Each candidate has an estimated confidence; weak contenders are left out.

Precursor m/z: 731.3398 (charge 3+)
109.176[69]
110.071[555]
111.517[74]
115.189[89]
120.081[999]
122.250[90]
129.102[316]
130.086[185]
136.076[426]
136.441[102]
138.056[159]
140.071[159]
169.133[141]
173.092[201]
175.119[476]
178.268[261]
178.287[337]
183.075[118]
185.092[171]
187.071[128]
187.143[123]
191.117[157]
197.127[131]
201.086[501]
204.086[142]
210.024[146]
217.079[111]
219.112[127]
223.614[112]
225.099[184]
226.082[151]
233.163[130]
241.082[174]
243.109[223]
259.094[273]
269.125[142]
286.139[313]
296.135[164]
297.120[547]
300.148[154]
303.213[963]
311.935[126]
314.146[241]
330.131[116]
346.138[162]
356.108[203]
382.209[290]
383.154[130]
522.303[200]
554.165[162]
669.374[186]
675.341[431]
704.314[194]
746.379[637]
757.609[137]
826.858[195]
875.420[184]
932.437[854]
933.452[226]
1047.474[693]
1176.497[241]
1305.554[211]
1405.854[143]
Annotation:
- y1 +R, 175.119
- y2 +K, 303.213
- y6, 675.341
- y7 +A, 746.379
- y8 +E, 875.420
- y9 +G, 932.437
- y10 +D, 1047.474
- y12 +EE, 1305.554
- y15^2 +FAE, 826.858
- b2 +QN, 243.109
- b3 +A, 314.146
- b2-H2O, 225.099
- b2-NH3, 226.082
- b3-H2O, 296.135
- b3-NH3, 297.120
- b5-H2O, 522.303
- b6-H2O, 669.374
- AE-CO internal, 173.092
- AE-H2O internal, 183.075
- GE internal, 187.071
- FA-CO internal, 191.117
- AE internal, 201.086
- FA internal, 219.112
- EE-H2O internal, 241.082
- EE internal, 259.094
- AEE internal, 330.131
- imm(F), 120.081
Peptide matches:
1) QNALLFAEEEDGEAGAEDKR (99%)
Mods: none | Intensity explained: 58% | Bond coverage: 11 of 19 | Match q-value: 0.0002 | From protein: Neurosecretory protein VGF (VGF, O15240) | Protein's organism: Homo sapiens | Order not shown by the fragments: Q1-N2, F6-E8, G15-D18

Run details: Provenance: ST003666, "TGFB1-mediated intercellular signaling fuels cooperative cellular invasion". The sample comes from Homo sapiens. The sample: material: conditioned medium; strain: follower subpopulation. The proteins had been digested by trypsin. The measurements used Thermo Orbitrap Fusion Lumos Tribrid as the mass spectrometer and HCD for fragmentation.